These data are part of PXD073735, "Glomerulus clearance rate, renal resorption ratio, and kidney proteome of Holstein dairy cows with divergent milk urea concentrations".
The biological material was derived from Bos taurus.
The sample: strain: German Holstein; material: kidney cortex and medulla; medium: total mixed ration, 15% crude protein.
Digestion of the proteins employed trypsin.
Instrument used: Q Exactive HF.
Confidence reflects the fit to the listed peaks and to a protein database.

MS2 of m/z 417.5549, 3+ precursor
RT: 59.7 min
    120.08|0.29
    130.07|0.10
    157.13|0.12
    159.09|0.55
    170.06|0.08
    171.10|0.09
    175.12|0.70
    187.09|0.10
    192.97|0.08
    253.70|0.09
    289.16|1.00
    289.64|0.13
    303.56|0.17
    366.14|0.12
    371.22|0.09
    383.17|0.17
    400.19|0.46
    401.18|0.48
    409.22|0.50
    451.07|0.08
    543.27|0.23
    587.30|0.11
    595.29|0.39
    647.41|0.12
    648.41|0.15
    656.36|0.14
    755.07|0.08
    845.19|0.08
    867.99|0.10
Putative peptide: KELDGLWSFR (confidence 0.99)
Modifications: none | Formula: C58H87N15O16 | Calculated mass: 1249.6455 Da | Precursor error: -2.1 ppm | Cleavages seen: 5 of 9 | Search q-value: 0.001 | Source protein: Beta-glucuronidase (GUSB, A3KMY8) | Residues the ladder does not order: K1-L3, D4-G5, S8-F9
Explained peaks:
    120.08|0.29 immonium F
    130.07|0.10 none
    157.13|0.12 none
    159.09|0.55 immonium W
    170.06|0.08 none
    171.10|0.09 none
    175.12|0.70 y(1)
    187.09|0.10 none
    192.97|0.08 none
    253.70|0.09 none
    289.16|1.00 none
    289.64|0.13 y(4)-NH3++
    303.56|0.17 none
    366.14|0.12 none
    371.22|0.09 b(3)
    383.17|0.17 none
    400.19|0.46 none
    401.18|0.48 none
    409.22|0.50 y(3)
    451.07|0.08 none
    543.27|0.23 b(5)
    587.30|0.11 none
    595.29|0.39 y(4)
    647.41|0.12 none
    648.41|0.15 none
    656.36|0.14 b(6)
    755.07|0.08 none
    845.19|0.08 none
    867.99|0.10 none